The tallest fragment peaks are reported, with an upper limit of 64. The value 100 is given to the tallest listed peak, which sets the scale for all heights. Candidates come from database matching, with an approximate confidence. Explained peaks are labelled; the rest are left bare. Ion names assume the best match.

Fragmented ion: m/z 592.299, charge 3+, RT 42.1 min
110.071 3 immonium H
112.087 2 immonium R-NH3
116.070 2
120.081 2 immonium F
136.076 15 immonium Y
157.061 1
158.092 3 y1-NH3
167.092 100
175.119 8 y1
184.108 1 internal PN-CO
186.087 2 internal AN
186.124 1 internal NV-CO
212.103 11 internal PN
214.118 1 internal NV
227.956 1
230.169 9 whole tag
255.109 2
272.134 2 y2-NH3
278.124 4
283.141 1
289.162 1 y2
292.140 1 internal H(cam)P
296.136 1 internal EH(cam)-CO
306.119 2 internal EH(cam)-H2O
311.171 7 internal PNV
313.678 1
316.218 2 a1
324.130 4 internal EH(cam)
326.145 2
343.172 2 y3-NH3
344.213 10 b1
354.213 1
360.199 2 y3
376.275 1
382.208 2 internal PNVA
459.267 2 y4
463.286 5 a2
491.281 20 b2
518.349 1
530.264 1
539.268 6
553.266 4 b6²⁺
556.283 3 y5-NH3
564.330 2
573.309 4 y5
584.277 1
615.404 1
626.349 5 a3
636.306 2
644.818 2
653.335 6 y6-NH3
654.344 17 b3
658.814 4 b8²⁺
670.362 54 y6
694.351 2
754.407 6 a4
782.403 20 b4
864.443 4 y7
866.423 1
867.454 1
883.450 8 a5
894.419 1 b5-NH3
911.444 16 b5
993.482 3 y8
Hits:
#1 (tmt)-NFYQEH(cam)PNVANR (highly likely, 90%)
PTMs: a TMT 6/10/11-plex tag on the N-terminus and carbamidomethylation on H6
Elemental formula: C75[13C]4H116N23[15N]O23
Monoisotopic mass: 1773.8750 Da
Matched intensity: 67%
Bond coverage: 11 of 11
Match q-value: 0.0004
Protein: ATP-dependent RNA helicase p62 (Rm62, P19109)
Organism: Drosophila melanogaster
Precursor neutral mass: 1773.875 Da

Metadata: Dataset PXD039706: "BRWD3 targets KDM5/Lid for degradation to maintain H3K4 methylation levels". Species sampled: Drosophila melanogaster. Sample details: material: embryos; time: 18-24 h after egg laying; extract: anti-HA immunoprecipitation; mixed conditions: BRWD3-HA IP and Oregon-R control IP, 3 replicates each. The protease here was trypsin. Fragmentation by HCD; spectra measured on Orbitrap Fusion.